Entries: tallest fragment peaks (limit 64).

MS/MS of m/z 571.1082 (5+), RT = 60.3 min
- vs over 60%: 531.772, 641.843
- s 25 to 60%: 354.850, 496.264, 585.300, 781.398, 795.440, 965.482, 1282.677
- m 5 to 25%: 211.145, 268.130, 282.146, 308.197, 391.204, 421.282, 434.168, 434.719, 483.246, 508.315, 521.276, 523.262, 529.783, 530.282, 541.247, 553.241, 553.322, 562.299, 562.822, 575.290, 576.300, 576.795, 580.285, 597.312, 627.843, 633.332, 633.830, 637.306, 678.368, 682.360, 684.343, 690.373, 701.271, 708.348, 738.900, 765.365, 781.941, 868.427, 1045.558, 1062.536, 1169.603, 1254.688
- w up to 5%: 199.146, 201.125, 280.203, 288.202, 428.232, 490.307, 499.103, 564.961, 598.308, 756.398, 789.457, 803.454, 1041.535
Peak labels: [(496.26, "y4"), (597.31, "y5"), (684.34, "y6"), (781.40, "y7"), (391.20, "y7 2+"), (868.43, "y8"), (434.72, "y8 2+"), (965.48, "y9"), (483.25, "y9 2+"), (1062.54, "y10"), (531.77, "y10 2+"), (354.85, "y10 3+"), (575.29, "y11 2+"), (1041.54, "b9"), (521.28, "b9 2+"), (1169.60, "b10"), (585.30, "b10 2+"), (1282.68, "b11"), (641.84, "b11 2+"), (428.23, "b11 3+"), (690.37, "b12 2+"), (738.90, "b13 2+"), (795.44, "b14 2+"), (580.29, "y5-NH3"), (523.26, "y10-NH3 2+"), (576.30, "b10-H2O 2+"), (633.33, "b11-NH3 2+"), (1254.69, "a11"), (201.13, "internal LS"), (211.15, "internal LP"), (282.15, "internal SPP"), (308.20, "internal LPP"), (421.28, "internal LPPL"), (508.32, "internal PPLLS"), (633.83, "b11-NH3 2+ 13C")]
Best match: AKQDLRAEEQLPPLLSPPSPSTPHSR, probability 99%
PTMs: none
Chemical formula: C124H203N37O40
Error: +2.0 ppm
Share of listed intensity explained: 76%
Cleavages seen: 14 of 25
Order not shown by the fragments: A1-E9, P23-R26

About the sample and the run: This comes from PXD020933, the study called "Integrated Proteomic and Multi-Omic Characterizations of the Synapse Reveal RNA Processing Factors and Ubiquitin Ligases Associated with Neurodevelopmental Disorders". The study covers Homo sapiens and Mus musculus. The sample: material: cortex; genotype: wild type; treatment: immunoprecipitation with anti-CUL3; time: adult; extract: immunoprecipitate. The digest was prepared with trypsin. Peptides were fragmented with HCD and the spectra were recorded on Q Exactive.